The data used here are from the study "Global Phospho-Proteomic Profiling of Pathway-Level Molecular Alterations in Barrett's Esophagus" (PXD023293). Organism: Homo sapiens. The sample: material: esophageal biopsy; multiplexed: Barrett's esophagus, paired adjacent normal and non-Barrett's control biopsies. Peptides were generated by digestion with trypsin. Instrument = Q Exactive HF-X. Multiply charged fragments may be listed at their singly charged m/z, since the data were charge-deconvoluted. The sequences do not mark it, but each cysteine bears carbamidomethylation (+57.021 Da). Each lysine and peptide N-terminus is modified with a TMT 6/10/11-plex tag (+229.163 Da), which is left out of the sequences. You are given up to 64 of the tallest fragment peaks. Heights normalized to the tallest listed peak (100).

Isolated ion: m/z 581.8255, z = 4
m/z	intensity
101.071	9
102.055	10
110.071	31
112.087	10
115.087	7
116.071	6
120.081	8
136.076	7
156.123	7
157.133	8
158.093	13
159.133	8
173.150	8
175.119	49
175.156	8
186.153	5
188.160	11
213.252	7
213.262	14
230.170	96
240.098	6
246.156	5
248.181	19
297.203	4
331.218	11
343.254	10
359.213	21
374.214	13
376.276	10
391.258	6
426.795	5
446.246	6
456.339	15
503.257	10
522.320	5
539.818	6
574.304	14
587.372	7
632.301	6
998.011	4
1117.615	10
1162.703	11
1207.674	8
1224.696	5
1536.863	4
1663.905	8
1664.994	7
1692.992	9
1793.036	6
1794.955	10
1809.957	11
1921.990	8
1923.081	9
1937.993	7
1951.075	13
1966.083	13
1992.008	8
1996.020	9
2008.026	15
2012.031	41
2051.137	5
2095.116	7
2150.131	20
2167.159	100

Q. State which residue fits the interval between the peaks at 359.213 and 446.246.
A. Between the peaks lies a gap of 87.033, matching serine (S), for which the residue mass is 87.032.

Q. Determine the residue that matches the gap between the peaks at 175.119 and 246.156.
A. The gap amounts to 71.037; the matching residue is alanine (A) at residue mass 71.037.

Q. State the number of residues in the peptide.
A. Its length is 13 residues.

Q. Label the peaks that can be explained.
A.
175.12 → y1
246.16 → y2
374.21 → y3
503.26 → y4
632.30 → y5
1117.62 → y7
1966.08 → y12
359.21 → b1
446.25 → b2
574.30 → b3
539.82 → b5²⁺
1207.67 → b6
522.32 → b7³⁺
1692.99 → b8
1951.08 → b10
158.09 → y1-NH3
331.22 → a1
1664.99 → a8
1923.08 → a10
101.07 → Imm-Q
102.06 → Imm-E
112.09 → Imm-R-NH3
120.08 → Imm-F
230.17 → cleaved tag

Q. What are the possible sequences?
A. ESQFKEKQEEQAR
Probability: 0.99

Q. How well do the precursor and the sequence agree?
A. Theoretical m/z = 581.8258, thus error = -0.5 ppm.

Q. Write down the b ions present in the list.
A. b1, b2, b3, b5, b6, b7, b8 and b10.

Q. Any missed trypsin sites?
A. The missed-cleavage count is 2, with no cut after K5 and K7.